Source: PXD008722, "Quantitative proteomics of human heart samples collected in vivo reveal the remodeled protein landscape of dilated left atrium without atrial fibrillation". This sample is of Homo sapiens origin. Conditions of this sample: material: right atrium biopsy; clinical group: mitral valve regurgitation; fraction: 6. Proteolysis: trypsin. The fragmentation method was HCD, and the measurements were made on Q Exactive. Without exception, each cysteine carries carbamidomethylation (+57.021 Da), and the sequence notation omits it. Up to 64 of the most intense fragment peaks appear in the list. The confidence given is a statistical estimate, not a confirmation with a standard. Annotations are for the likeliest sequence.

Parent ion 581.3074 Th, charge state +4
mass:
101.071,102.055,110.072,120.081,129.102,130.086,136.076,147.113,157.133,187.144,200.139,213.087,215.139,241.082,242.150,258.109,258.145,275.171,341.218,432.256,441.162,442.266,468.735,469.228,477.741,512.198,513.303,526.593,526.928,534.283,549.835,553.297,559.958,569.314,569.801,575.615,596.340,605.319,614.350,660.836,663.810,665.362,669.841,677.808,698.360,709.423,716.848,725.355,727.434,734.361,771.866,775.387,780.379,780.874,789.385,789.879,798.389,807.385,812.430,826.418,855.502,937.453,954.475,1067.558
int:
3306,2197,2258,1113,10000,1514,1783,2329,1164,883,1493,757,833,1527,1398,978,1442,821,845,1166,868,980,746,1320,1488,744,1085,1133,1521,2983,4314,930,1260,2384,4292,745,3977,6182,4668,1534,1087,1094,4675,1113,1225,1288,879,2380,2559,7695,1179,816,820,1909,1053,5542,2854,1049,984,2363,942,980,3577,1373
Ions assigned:
147.11: y1 +K
432.26: y3 +RE
569.31: y4 +H
698.36: y5 +E
826.42: y6 +Q
954.48: y7 +Q
477.74: y7++
1067.56: y8 +I
534.28: y8++
569.80: y9++ +A
605.32: y10++ +A
669.84: y11++ +E
734.36: y12++ +E
798.39: y13++ +Q
200.14: b2 +AK
442.27: b4 +LE
513.30: b5 +A
614.35: b6 +T
727.43: b7 +L
129.10: y1-H2O
130.09: y1-NH3
258.15: y2-H2O
937.45: y7-NH3
468.74: y7-H2O++
469.23: y7-NH3++
660.84: y11-H2O++
725.36: y12-H2O++
789.39: y13-H2O++
789.88: y13-NH3++
596.34: b6-H2O
709.42: b7-H2O
187.14: internal TL-CO
215.14: internal TL
242.15: internal LQ
258.11: internal QE
101.07: imm. Q
102.06: imm. E
110.07: imm. H
Putative peptide: AKLEATLQEEAAIQQEHREK
Estimated confidence: 0.99
Next best: nothing close
PTMs: none; Molecular formula: C98H164N30O35; Monoisotopic mass: 2321.1975 Da; Precursor error: +1.3 ppm; Share of listed intensity explained: 76%; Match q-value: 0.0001; Residues the ladder does not order: A1-K2, L3-E4, R18-E19